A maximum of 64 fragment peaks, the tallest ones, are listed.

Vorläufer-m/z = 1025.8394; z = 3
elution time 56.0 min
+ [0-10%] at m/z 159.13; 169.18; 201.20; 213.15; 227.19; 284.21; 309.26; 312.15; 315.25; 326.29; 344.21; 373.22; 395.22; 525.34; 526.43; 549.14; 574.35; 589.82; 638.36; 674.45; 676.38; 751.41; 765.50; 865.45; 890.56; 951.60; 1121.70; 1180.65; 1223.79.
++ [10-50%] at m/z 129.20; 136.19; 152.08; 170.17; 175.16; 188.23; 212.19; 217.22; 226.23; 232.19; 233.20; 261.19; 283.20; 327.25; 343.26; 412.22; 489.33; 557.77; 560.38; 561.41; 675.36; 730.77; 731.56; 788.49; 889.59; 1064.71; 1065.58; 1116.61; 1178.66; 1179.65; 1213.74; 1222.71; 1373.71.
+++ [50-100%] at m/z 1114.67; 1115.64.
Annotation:
175.16 → y1 +R
232.19 → y2 +G
489.33 → y5 +GAE
560.38 → y6 +A
675.36 → y7 +D
788.49 → y8 +I
889.59 → y9 +T
1114.67 → y11 +PQ
1213.74 → y12 +V
1373.71 → y13 +C(+57.02)
201.20 → b2 +IS
765.50 → b7
951.60 → b8 +W
1064.71 → b9 +L
1178.66 → b10 +N
589.82 → b10 2+
638.36 → b11 2+ +P
343.26 → y3-H2O
159.13 → imm. W
561.41 → y6 13C
676.38 → y7 13C
890.56 → y9 13C
1115.64 → y11 13C
1179.65 → b10 13C
Peptide candidates: {"ISIGPHC(+57.02)WLNPNAELC(+57.02)VPQTIDAGAEGR": 0.90}
PTMs: carbamidomethylation on C7 and carbamidomethylation on C16
Theoretical neutral mass: 3074.4702 Da
Precursor mass error: +8.5 ppm
Intensity explained: 51%
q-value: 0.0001
Protein: Translocation and assembly module subunit TamB (tamB, P39321)
Measured neutral mass: 3074.496 Da
Residues the ladder does not order: I1-S2, I3-C7, N12-L15, P18-Q19, G24-E26

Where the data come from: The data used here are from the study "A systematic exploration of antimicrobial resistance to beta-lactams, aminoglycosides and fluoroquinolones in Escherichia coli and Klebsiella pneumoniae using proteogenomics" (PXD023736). The sample was sourced from Escherichia coli. The sample: material: cell pellet; medium: Mueller-Hinton II broth; time: overnight culture. Digestion was done with trypsin. Spectra from Orbitrap Fusion Lumos, fragmentation method HCD. The fragment scans are low resolution (about ±0.5 m/z).